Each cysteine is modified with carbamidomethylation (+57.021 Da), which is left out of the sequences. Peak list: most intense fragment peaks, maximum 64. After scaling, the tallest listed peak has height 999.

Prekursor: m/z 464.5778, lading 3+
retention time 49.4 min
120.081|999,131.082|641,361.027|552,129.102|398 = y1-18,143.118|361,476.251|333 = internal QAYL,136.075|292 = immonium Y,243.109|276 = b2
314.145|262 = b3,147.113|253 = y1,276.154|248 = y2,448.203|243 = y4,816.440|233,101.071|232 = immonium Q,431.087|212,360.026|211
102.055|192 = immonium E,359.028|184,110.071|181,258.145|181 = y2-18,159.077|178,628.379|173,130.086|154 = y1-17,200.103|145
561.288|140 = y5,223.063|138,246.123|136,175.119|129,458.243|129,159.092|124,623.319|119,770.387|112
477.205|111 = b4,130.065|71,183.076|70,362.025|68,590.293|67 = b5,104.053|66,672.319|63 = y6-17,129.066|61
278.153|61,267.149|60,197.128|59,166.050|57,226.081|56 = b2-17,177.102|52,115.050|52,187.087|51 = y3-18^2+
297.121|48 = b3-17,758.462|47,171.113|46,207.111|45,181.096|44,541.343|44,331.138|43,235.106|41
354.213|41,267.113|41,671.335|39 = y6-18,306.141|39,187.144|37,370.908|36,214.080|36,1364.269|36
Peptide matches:
* NQAYLIQIGDEK	99%
Modifications: none
Formula: C61H98N16O21
Calculated mass: 1390.7092 Da
Error: +1.7 ppm
Bond coverage: 8 of 11
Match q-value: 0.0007
Observed mass: 1390.712 Da
Order not shown by the fragments: N1-Q2, I6-Q7, G9-D10

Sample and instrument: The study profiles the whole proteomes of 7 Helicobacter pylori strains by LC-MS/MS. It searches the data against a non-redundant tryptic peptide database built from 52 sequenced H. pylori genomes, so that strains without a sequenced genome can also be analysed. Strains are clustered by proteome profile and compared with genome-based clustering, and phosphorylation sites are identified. Sample details: organism: Helicobacter pylori. Digest: trypsin.